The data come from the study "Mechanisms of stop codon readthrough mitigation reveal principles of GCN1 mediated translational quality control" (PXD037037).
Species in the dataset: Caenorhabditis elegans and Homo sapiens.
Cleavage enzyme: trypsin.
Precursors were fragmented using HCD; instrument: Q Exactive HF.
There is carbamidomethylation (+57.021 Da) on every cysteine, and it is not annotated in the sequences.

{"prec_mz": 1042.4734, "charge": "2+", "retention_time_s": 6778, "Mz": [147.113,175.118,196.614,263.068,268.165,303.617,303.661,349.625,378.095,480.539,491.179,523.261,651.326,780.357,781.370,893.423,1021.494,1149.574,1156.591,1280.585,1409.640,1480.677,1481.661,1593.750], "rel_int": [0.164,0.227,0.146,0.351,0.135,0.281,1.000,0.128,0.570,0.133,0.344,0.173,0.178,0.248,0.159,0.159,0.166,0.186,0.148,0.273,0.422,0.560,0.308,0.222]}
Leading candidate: M(+15.99)DDLLAEMQQIEQSNFR
Chance of being right: 99%
Modified residues: oxidation on M1
Chemical formula: C86H138N24O32S2
Calculated monoisotopic mass: 2082.9350 Da
Mass error: -1.3 ppm
Bond coverage: 12 of 16
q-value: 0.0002
Protein match: Peroxisomal targeting signal 1 receptor (PEX5, P50542)
Organism: Homo sapiens
Observed mass: 2082.932 Da
Residues the ladder does not order: M1-D2, Q10-I11, S14-F16
What each peak is:
m/z 378.10: b(3)
m/z 1480.68: y(12)
m/z 1409.64: y(11)
m/z 263.07: b(2)
m/z 491.18: b(4)
m/z 1280.59: y(10)
m/z 780.36: y(6)
m/z 175.12: y(1)
m/z 1593.75: y(13)
m/z 1149.57: y(9)
m/z 651.33: y(5)
m/z 523.26: y(4)
m/z 1021.49: y(8)